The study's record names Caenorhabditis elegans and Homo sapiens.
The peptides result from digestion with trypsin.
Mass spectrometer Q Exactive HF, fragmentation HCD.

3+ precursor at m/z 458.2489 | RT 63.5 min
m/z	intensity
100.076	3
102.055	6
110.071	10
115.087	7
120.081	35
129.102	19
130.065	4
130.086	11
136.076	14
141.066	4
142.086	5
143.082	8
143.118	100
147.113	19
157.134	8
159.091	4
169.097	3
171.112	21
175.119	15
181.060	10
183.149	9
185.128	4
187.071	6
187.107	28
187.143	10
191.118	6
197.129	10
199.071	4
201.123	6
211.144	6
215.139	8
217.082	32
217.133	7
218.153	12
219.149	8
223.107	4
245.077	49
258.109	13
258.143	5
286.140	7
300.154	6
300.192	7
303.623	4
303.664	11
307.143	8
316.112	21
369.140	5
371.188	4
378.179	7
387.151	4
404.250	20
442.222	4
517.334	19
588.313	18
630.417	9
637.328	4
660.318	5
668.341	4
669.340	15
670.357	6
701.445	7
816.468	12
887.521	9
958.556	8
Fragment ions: imm. E = 102.055; y1-H2O = 129.102; y1-NH3 = 130.086; a2 = 143.118; y1 = 147.113; b2 = 171.112; y2-NH3 = 201.123; y2 = 218.153; AAD internal = 258.109; a3 = 258.143; b3 = 286.140; DAL internal = 300.154; DEA internal = 316.112; DEAA internal = 387.151; y3 = 404.250; y4 = 517.334; y5 = 630.417; y8 = 887.521; y9 = 958.556
Possible sequences:
- AVDEAADALLK(cm)AK (prob. 0.75)
Precursor neutral mass: 1371.725 Da